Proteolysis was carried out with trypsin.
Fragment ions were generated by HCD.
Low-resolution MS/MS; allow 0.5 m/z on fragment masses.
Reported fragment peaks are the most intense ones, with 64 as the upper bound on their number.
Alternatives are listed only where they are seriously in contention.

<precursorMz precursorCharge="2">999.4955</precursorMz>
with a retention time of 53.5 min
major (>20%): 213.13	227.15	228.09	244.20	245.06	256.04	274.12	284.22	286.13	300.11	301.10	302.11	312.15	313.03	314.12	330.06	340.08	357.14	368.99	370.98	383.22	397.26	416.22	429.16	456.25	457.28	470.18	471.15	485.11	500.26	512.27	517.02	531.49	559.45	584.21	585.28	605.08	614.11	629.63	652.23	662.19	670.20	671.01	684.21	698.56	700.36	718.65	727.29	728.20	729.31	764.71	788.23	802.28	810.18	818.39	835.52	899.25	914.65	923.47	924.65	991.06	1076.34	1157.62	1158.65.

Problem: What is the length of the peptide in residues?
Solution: 18 residues in total.

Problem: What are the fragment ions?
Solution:
mz,ion
244.20,y2+
357.14,y3+
470.18,y4+
585.28,y5+
700.36,y6+
914.65,y8+
1157.62,y10+
684.21,y12++
416.22,b4+
517.02,b5+
728.20,b7+
340.08,y3-NH3+
500.26,b5-NH3+
614.11,b6-NH3+
274.12,a3+
1158.65,y10+ isotope

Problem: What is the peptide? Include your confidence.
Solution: MGINTNPIDQDVDDILPK (confident)

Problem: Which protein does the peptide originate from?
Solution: Sensor histidine kinase MalK (malK, O05250), residues 248 to 265.

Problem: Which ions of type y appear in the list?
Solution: y2, y3, y4, y5, y6, y8, y10 and y12.

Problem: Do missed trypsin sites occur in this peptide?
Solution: Zero missed sites.

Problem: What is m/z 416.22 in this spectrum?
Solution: m/z 416.22 is due to b4+, that is, the first 4 residues (MGIN), charge 1+.